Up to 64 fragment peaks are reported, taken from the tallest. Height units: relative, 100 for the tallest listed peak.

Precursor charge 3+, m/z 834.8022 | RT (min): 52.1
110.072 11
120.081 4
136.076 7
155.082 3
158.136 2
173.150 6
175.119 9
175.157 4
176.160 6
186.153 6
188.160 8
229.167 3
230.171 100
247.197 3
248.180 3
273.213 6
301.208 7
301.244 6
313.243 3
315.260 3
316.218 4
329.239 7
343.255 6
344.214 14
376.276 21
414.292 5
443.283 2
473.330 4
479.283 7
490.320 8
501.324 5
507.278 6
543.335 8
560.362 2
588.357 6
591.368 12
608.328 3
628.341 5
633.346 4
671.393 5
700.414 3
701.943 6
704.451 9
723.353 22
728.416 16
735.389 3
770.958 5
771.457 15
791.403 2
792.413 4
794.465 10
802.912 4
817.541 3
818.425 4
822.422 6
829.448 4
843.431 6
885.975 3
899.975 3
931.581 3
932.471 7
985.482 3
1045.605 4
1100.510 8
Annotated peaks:
- y1 +K[TMT6plex], 376.28
- y2 +N, 490.32
- y3 +T, 591.37
- y4 +L, 704.45
- y5 +L, 817.54
- y6 +N, 931.58
- y8++ +K[TMT6plex]N, 701.94
- b1 +[TMT6plex]-N, 344.21
- b2 +Y, 507.28
- b3 +T, 608.33
- b4 +D, 723.35
- b5 +V, 822.42
- b6 +Y, 985.48
- b7 +D, 1100.51
- b10++ +K[TMT6plex]NN, 843.43
- b11++ +L, 899.98
- a1, 316.22
- a2, 479.28
- Imm-Y, 136.08
- intact tag, 230.17
Possible sequences:
- [TMT6plex]-NYTDVYDK[TMT6plex]NNLLTNK[TMT6plex]	confident, 99%
Mods: a TMT 6/10/11-plex tag on the N-terminus, a TMT 6/10/11-plex tag on K8 and a TMT 6/10/11-plex tag on K15 | Calculated mass: 2501.3734 Da | Precursor mass error: +4.5 ppm | Bonds covered: 13 of 14 | Species: Mus musculus | Order taken from the database: K8-N9

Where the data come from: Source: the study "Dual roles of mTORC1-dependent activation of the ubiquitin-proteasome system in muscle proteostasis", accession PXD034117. Taxonomy: Mus musculus. Recorded for this sample: material: skeletal muscle. Enzymatic digestion was performed using trypsin. Acquisition was done on Q Exactive HF.